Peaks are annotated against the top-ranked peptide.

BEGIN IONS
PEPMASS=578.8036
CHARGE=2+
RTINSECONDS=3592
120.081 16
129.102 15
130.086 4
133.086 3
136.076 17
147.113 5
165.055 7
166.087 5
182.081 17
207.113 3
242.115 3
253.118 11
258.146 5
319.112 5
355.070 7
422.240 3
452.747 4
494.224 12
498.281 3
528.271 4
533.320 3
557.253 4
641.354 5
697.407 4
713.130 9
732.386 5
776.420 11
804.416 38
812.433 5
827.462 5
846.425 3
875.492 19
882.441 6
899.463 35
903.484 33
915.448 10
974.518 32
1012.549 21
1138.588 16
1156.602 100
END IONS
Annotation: y(1) +K 147.11, y(3) +FQ 422.24, y(5) +KF 697.41, y(6) +D 812.43, y(7) +S 899.46, y(8) +I 1012.55, b(3) +GSI 258.15, b(8) 882.44, y(1)-H2O 129.10, y(1)-NH3 130.09, prec 1156.60, immonium F 120.08
Putative peptide: GSISDKFFQK (prob. 0.99)
Mods: none | Protein: Hephaestin (HEPH, Q9BQS7) | Taxon: Homo sapiens | Measured neutral mass: 1155.593 Da | Stretches of unproven order: G1-S2, K6-F7
Looks chimeric with: FSHRIYVAY (2+, m/z 578.30): y(1) 182.08, y(2) 253.12, b(4) 528.27, b(5) 641.35, b(6) 804.42, b(7) 903.48, b(8) 974.52

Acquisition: Sample from Homo sapiens. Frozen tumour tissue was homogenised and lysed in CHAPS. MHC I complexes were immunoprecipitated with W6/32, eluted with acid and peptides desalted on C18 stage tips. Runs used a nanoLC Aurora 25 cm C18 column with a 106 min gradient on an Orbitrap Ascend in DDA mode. Sample conditions: material: primary tumor tissue (colon); clinical group: colorectal adenocarcinoma; extract: HLA class I peptides (W6/32 immunoprecipitation). The peptides were not produced by a protease digestion step. Measurements were performed with Orbitrap Ascend as the instrument.